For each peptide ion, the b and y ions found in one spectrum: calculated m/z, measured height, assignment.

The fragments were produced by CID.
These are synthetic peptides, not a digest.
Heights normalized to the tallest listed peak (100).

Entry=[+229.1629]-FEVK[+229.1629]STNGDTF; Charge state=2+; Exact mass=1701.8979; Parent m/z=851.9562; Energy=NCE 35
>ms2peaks
{377.24, 3%} b1
{506.28, 6%} b2
{525.32, 2%} b5(2+)
{575.85, 2%} b6(2+)
{605.35, 2%} b3
{632.87, 9%} b7(2+)
{661.38, 4%} b8(2+)
{718.89, 100%} b9(2+)
{769.42, 17%} b10(2+)
{962.61, 3%} b4
{1098.56, 4%} y8
{1197.63, 5%} y9
{1326.67, 2%} y10

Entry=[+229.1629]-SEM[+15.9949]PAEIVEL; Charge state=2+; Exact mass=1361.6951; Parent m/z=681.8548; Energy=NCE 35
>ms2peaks
{261.14, 20%} y2
{360.21, 20%} y3
{446.24, 10%} b2
{473.30, 30%} y4
{593.28, 30%} b3
{602.34, 90%} y5
{761.37, 25%} b5
{770.43, 15%} y7
{890.41, 100%} b6
{1003.50, 75%} b7
{1046.51, 20%} y9
{1102.57, 95%} b8

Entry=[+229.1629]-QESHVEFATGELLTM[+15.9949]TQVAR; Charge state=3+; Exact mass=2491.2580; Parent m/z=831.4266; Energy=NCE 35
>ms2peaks
{246.16, 1%} y2
{345.22, 3%} y3
{356.18, 1%} b4(2+)
{405.72, 2%} b5(2+)
{470.24, 4%} b6(2+)
{473.28, 4%} y4
{487.27, 2%} b2
{543.77, 5%} b7(2+)
{574.30, 8%} b3
{579.29, 8%} b8(2+)
{589.32, 1%} y10(2+)
{617.83, 1%} y11(2+)
{629.82, 5%} b9(2+)
{658.33, 2%} b10(2+)
{668.35, 1%} y12(2+)
{703.87, 2%} y13(2+)
{711.36, 2%} b4
{721.37, 7%} y6
{722.85, 23%} b11(2+)
{777.40, 3%} y14(2+)
{779.39, 32%} b12(2+)
{810.43, 100%} b5
{835.93, 2%} b13(2+)
{886.46, 9%} b14(2+)
{891.46, 1%} y16(2+)
{935.50, 9%} y8
{939.47, 3%} b6
{959.97, 4%} b15(2+)
{1003.50, 2%} y18(2+)
{1010.50, 7%} b16(2+)
{1048.58, 4%} y9
{1074.53, 14%} b17(2+)
{1086.54, 1%} b7
{1124.06, 26%} b18(2+)
{1157.58, 2%} b8
{1159.58, 14%} b19(2+)
{1177.62, 1%} y10
{1234.65, 3%} y11
{1335.69, 1%} y12

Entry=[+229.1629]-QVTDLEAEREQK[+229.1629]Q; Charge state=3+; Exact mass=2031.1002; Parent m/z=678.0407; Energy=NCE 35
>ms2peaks
{358.23, 43%} b1
{457.30, 30%} b2
{459.27, 64%} y5(2+)
{504.33, 27%} y2
{523.79, 24%} y6(2+)
{558.34, 23%} b3
{559.31, 100%} y7(2+)
{623.83, 22%} y8(2+)
{632.39, 31%} y3
{636.34, 19%} b9(2+)
{673.37, 21%} b4
{680.38, 14%} y9(2+)
{700.86, 11%} b10(2+)
{737.89, 11%} y10(2+)
{761.44, 28%} y4
{764.89, 8%} b11(2+)
{786.46, 27%} b5
{788.41, 36%} y11(2+)
{837.95, 73%} y12(2+)
{915.50, 74%} b6
{917.54, 11%} y5
{943.52, 30%} b12(2+)
{986.54, 12%} b7
{1115.58, 26%} b8
{1117.62, 8%} y7
{1246.66, 1%} y8
{1359.74, 1%} y9

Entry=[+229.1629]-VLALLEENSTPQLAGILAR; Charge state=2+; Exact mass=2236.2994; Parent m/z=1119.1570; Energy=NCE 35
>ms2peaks
{329.24, 11%} b1
{359.24, 5%} y3
{442.32, 29%} b2
{472.32, 1%} y4
{513.36, 56%} b3
{529.35, 13%} y5
{600.38, 14%} y6
{626.44, 62%} b4
{713.47, 9%} y7
{739.53, 47%} b5
{841.53, 3%} y8
{868.57, 47%} b6
{938.58, 100%} y9
{997.61, 40%} b7
{1039.63, 27%} y10
{1111.66, 2%} b8
{1126.66, 20%} y11
{1198.69, 20%} b9
{1240.70, 41%} y12
{1299.74, 29%} b10
{1369.74, 44%} y13
{1498.79, 61%} y14
{1524.85, 4%} b12
{1611.87, 50%} y15
{1637.93, 6%} b13
{1708.97, 12%} b14
{1724.95, 27%} y16
{1765.99, 2%} b15
{1795.99, 23%} y17
{1879.07, 7%} b16
{1909.08, 19%} y18
{1992.16, 4%} b17

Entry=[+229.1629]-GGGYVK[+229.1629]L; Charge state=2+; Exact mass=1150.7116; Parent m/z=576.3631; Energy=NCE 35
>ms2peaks
{287.19, 10%} b1
{344.21, 7%} b2
{376.25, 2%} y4(2+)
{401.23, 15%} b3
{404.76, 2%} y5(2+)
{433.27, 1%} y6(2+)
{489.36, 46%} y2
{510.82, 100%} b6(2+)
{564.30, 42%} b4
{588.43, 19%} y3
{663.37, 37%} b5
{751.49, 14%} y4
{808.51, 14%} y5
{865.53, 26%} y6

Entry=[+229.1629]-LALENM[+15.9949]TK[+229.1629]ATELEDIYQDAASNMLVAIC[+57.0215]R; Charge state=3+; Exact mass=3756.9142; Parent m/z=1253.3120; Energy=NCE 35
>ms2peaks
{414.29, 6%} b2
{448.23, 6%} y3
{519.27, 24%} y4
{527.38, 8%} b3
{603.31, 3%} y11(2+)
{618.34, 13%} y5
{656.42, 23%} b4
{688.40, 8%} b8(2+)
{723.92, 5%} b9(2+)
{724.85, 6%} y13(2+)
{731.42, 11%} y6
{770.46, 10%} b5
{774.45, 6%} b10(2+)
{838.97, 13%} b11(2+)
{862.46, 11%} y7
{895.51, 18%} b12(2+)
{917.50, 6%} b6
{920.44, 2%} y16(2+)
{960.03, 19%} b13(2+)
{976.51, 31%} y8
{984.96, 8%} y17(2+)
{1017.55, 100%} b14(2+)
{1018.54, 24%} b7
{1063.54, 39%} y9
{1074.09, 52%} b15(2+)
{1106.02, 6%} y19(2+)
{1134.58, 31%} y10
{1155.62, 31%} b16(2+)
{1156.55, 13%} y20(2+)
{1192.07, 8%} y21(2+)
{1205.61, 74%} y11
{1219.65, 21%} b17(2+)
{1277.16, 37%} b18(2+)
{1312.68, 29%} b19(2+)
{1320.64, 29%} y12
{1348.20, 13%} b20(2+)
{1370.70, 11%} y22(2+)
{1375.80, 8%} b8
{1391.71, 6%} b21(2+)
{1421.22, 6%} y23(2+)
{1446.84, 6%} b9
{1448.70, 29%} y13
{1494.74, 5%} y24(2+)
{1514.26, 23%} b23(2+)
{1547.89, 5%} b10
{1551.76, 8%} y25(2+)
{1570.80, 16%} b24(2+)
{1611.76, 44%} y14
{1616.28, 2%} y26(2+)
{1620.33, 16%} b25(2+)
{1655.85, 11%} b26(2+)
{1672.82, 5%} y27(2+)
{1676.93, 11%} b11
{1708.34, 6%} y28(2+)
{1712.39, 11%} b27(2+)
{1724.85, 29%} y15
{1790.01, 3%} b12
{1839.87, 10%} y16
{1919.06, 2%} b13
{1968.92, 5%} y17

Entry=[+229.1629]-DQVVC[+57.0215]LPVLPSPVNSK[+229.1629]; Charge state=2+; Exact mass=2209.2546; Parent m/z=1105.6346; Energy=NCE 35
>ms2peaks
{345.20, 2%} b1
{376.28, 8%} y1
{463.31, 2%} y2
{473.26, 6%} b2
{572.32, 9%} b3
{577.35, 4%} y3
{671.39, 100%} b4
{773.47, 10%} y5
{831.42, 21%} b5
{860.50, 3%} y6
{869.51, 47%} y14(2+)
{944.51, 31%} b6
{957.56, 38%} y7
{1041.56, 4%} b7
{1070.64, 14%} y8
{1140.63, 11%} b8
{1169.71, 1%} y9
{1253.71, 21%} b9
{1266.76, 42%} y10
{1350.77, 1%} b10
{1379.85, 5%} y11
{1437.80, 1%} b11
{1539.88, 5%} y12
{1638.95, 3%} y13